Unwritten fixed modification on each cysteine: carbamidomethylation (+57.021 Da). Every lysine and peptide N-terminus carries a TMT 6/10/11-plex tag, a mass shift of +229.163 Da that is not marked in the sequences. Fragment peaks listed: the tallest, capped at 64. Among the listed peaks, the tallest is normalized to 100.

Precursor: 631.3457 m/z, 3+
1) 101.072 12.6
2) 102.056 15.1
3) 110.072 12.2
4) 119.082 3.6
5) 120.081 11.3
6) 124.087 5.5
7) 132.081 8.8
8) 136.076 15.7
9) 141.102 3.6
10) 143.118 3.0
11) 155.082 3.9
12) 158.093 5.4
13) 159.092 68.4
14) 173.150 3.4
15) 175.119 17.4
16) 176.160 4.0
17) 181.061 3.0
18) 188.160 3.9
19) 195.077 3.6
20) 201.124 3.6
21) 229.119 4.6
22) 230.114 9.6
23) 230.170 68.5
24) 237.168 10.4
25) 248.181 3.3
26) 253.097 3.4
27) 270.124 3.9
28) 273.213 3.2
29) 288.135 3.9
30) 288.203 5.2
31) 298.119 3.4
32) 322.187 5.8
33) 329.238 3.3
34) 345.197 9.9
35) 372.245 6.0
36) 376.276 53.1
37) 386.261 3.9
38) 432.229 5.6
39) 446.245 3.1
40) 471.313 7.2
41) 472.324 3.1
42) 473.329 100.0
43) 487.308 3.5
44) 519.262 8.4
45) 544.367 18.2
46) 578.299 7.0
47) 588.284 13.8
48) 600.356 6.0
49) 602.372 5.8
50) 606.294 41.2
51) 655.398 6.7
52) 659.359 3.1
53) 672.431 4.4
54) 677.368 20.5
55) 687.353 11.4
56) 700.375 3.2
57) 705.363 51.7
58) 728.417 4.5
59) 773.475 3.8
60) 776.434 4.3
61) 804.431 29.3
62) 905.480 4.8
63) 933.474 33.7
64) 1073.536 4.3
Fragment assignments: y1 at 376.28; y2 at 473.33; y2++ at 237.17; y3 at 544.37; y4 at 672.43; y5 at 773.48; b1 at 345.20; b2 at 432.23; b3 at 519.26; b4 at 606.29; b5 at 705.36; b6 at 804.43; b7 at 933.47; y4-NH3 at 655.40; b4-H2O at 588.28; b5-H2O at 687.35; a4 at 578.30; a5 at 677.37; a6 at 776.43; a7 at 905.48; int VE-CO at 201.12; int VE at 229.12; int TQ at 230.11; int WT-H2O at 270.12; int WT at 288.14; Q immonium at 101.07; E immonium at 102.06; W immonium at 159.09; whole tag at 230.17
Ranking:
* DSSSVVEWTQAPK (prob. 99%)
Mods: only the fixed ones | Formula: C78[13C]8H136N18[15N]2O27 | Monoisotopic mass: 1891.0093 Da | Precursor error: +3.2 ppm | Measured neutral mass: 1891.015 Da

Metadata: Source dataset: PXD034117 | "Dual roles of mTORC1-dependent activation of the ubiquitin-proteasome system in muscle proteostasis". Origin (species): Mus musculus. Conditions of this sample: material: skeletal muscle. The sample was digested using trypsin. Recorded on Q Exactive HF.